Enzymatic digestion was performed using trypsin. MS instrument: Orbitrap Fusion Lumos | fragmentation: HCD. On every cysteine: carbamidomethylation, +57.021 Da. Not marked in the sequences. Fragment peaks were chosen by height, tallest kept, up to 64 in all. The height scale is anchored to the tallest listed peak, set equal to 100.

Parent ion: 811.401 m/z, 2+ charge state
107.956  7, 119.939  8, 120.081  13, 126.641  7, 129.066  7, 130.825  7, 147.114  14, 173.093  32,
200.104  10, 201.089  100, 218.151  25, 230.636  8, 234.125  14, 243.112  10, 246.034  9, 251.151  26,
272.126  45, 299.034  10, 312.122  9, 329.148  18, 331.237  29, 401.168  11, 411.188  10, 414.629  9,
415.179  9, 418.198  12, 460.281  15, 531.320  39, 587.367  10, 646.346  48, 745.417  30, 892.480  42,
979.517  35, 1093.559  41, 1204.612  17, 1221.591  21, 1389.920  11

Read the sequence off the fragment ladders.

The precursor sits at m/z 811.401 with charge 2+, so the neutral mass is 1620.787 Da.

Beginning at water plus a proton (19.018), read the y ions from the C-terminus:
y1 147.114: +128.096 = K
y2 218.151: +71.037 = A
y3 331.237: +113.086 = L/I
y4 460.281: +129.044 = E
y5 531.320: +71.039 = A
y6 646.346: +115.026 = D
y7 745.417: +99.071 = V
y8 892.480: +147.063 = F
y9 979.517: +87.037 = S
y10 1093.559: +114.042 = N
Gap between the last y ion and the whole peptide (MH+): 528.24 = a stretch of undetermined residues

The b ladder begins at 1.007 (a proton) and is read from the N-terminus:
b2 201.089: +200.082 = a gap (could be A + E, in either order)
b3 272.126: +71.037 = A
b4 401.168: +129.042 = E

Joining the ladders at b 401.168 and y 1093.559: 128.08 = Q

These steps get as far as [200.082]AEQNSFVDAELAK, leaving the gaps open. L stands for leucine or isoleucine, which have the same mass.

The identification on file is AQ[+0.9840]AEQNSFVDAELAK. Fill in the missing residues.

The gap of 200.082 is AQ[+0.9840], calculated 200.080.
Peptide mass: 1620.763 Da (calculated).

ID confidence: 98%
Identified fragments:
| m/z | ion |
|---|---|
| 147.114 | y1 +K |
| 218.151 | y2 +A |
| 331.237 | y3 +L |
| 460.281 | y4 +E |
| 531.320 | y5 +A |
| 646.346 | y6 +D |
| 745.417 | y7 +V |
| 892.480 | y8 +F |
| 979.517 | y9 +S |
| 1093.559 | y10 +N |
| 201.089 | b2 +AQ[+0.9840] |
| 272.126 | b3 +A |
| 401.168 | b4 +E |
| 173.093 | a2 |
| 243.112 | QN internal |
| 329.148 | AEQ internal |
| 120.081 | immonium F |